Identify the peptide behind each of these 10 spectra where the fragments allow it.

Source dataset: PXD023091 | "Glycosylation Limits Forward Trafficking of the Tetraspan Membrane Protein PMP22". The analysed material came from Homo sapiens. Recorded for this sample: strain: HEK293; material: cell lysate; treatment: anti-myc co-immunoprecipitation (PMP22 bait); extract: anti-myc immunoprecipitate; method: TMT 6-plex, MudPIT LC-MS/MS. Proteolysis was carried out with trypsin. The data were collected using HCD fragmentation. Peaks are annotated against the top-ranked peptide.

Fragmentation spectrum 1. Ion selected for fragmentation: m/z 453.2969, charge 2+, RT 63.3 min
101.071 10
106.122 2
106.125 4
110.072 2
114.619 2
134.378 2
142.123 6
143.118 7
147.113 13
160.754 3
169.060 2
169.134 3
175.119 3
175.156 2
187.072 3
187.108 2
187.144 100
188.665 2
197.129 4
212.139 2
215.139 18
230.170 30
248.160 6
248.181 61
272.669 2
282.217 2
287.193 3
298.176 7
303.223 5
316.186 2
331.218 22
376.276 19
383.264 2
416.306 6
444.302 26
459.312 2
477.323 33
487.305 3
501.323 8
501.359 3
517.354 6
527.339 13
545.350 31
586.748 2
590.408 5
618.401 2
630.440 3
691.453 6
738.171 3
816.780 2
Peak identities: no ion series assigned
Best hit: no reliable match

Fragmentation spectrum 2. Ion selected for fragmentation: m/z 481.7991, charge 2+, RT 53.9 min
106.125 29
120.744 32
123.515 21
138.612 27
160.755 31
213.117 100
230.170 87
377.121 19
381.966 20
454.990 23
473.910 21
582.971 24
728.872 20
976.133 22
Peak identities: no ion series assigned
Best hit: unknown

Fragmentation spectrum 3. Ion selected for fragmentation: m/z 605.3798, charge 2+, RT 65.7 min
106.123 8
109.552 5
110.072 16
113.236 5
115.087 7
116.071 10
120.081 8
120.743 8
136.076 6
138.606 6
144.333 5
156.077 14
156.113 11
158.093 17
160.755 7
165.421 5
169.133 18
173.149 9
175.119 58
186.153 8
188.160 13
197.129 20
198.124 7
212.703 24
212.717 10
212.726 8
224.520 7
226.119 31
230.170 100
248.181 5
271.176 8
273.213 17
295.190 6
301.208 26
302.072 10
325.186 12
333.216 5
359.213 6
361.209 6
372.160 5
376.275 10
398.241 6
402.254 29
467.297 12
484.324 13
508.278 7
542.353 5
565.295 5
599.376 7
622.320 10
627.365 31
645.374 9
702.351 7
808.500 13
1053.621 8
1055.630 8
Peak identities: y(1)-NH3 at 158.093, y(1) at 175.119, intact tag at 230.170, y(2)-NH3 at 271.176, a(1) at 273.213, b(1) at 301.208, internal PQV at 325.186, b(2) at 402.254, y(4)-NH3 at 467.297, y(4) at 484.324, b(4) at 627.365, y(7) at 808.500
Best hit: [TMT6plex]-ATPQVPVLR (75%)

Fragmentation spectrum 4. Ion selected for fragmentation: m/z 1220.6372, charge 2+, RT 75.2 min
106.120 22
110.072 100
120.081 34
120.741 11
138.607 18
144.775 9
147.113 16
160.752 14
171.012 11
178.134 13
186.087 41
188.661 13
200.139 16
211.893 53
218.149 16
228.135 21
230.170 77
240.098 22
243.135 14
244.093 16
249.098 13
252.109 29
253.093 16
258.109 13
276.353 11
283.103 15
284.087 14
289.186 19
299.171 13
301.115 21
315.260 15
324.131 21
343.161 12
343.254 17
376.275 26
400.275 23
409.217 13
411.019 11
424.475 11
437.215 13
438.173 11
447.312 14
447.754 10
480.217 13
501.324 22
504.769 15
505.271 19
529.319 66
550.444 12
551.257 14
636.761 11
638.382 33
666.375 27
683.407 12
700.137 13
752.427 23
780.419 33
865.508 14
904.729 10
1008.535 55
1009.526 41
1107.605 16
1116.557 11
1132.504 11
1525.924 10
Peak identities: no ion series assigned
Best hit: unidentified

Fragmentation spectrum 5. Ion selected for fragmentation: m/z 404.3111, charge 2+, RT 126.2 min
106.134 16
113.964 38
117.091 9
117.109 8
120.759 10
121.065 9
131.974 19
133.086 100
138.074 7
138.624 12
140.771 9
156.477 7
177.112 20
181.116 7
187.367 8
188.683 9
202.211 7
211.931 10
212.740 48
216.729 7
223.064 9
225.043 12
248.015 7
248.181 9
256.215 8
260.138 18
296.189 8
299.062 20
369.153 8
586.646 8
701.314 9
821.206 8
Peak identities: no ion series assigned
Best hit: no peptide assigned

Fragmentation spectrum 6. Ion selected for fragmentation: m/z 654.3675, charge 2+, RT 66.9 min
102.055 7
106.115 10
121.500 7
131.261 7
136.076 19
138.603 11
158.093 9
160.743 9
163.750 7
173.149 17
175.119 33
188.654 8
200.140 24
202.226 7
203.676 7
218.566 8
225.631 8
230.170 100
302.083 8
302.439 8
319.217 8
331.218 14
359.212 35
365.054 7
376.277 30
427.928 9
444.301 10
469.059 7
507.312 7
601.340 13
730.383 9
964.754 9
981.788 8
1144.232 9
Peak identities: immonium E at 102.055, intact tag at 230.170, a(1) at 331.218, b(1) at 359.212, y(1) at 376.277, a(2) at 444.301, y(2) at 507.312, b(3) at 601.340, b(4) at 730.383
Best hit: [TMT6plex]-EIEEAMK[TMT6plex] (70%)

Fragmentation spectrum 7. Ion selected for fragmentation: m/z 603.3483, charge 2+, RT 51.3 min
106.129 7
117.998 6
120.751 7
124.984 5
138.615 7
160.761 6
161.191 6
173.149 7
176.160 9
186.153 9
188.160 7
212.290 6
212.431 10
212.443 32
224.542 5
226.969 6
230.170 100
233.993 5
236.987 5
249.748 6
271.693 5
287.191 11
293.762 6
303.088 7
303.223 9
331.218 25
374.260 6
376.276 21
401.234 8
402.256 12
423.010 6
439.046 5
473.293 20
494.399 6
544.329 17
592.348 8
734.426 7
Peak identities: no ion series assigned
Best hit: unknown

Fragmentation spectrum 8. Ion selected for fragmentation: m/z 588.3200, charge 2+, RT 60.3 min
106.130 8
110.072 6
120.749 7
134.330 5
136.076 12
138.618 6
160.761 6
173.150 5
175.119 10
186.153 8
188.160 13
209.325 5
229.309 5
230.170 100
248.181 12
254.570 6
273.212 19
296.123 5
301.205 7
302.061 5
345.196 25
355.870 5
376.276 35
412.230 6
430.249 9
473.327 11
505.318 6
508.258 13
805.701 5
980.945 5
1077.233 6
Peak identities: no ion series assigned
Best hit: unassigned

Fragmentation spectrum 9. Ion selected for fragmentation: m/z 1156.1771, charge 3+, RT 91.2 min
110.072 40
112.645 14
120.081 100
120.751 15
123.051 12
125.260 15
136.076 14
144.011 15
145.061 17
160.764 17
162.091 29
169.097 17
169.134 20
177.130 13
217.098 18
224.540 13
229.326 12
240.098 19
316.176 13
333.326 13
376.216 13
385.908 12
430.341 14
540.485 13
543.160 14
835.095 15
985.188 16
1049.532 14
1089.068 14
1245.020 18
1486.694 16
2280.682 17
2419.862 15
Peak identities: no ion series assigned
Best hit: unidentified

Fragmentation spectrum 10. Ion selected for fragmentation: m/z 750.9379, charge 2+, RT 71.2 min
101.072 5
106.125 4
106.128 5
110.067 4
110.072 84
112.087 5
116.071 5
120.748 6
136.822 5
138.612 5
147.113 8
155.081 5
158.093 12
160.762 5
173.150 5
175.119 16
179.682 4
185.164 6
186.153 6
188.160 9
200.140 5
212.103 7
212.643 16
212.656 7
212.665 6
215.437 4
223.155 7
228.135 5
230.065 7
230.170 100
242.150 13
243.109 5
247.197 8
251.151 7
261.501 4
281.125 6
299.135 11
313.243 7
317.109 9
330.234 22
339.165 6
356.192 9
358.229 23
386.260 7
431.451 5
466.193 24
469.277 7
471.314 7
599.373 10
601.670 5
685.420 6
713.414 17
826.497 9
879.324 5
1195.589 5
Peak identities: immonium Q at 101.072, immonium R-NH3 at 112.087, y(1)-NH3 at 158.093, y(1) at 175.119, intact tag at 230.170, a(1) at 330.234, b(1) at 358.229, b(2) at 471.314, b(3) at 599.373, a(4) at 685.420, b(4) at 713.414, b(5) at 826.497
Best hit: [TMT6plex]-QLQNIIQATSR (85%)